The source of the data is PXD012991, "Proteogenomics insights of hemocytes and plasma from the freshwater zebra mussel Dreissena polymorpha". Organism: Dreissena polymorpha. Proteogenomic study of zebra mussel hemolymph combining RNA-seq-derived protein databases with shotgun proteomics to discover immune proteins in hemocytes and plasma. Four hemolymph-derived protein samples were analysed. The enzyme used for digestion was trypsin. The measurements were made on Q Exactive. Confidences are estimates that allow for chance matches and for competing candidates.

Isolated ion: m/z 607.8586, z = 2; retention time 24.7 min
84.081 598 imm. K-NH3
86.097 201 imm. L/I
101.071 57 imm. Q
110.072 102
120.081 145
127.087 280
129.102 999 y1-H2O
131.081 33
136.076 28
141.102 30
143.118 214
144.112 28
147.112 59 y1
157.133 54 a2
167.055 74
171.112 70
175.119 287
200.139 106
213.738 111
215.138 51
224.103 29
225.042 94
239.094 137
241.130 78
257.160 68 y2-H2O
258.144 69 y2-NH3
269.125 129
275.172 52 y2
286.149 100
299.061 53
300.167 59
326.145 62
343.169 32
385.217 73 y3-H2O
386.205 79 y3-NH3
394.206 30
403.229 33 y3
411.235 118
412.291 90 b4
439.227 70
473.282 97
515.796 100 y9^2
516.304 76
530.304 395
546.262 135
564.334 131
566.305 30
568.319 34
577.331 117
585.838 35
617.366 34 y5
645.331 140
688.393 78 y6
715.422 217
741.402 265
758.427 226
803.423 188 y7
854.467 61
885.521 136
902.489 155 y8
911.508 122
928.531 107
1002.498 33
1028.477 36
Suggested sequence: LAKVDATIQQK
Probability: 99%
Chemical formula: C53H95N15O17; Calculated mass: 1213.7030 Da; Explained intensity: 38%; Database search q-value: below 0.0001; Protein match: Protein disulfide-isomerase (DPMN_032325, A0A9D4M3R1); Location: 79-89; Taxon: Dreissena polymorpha; Measured neutral mass: 1213.703 Da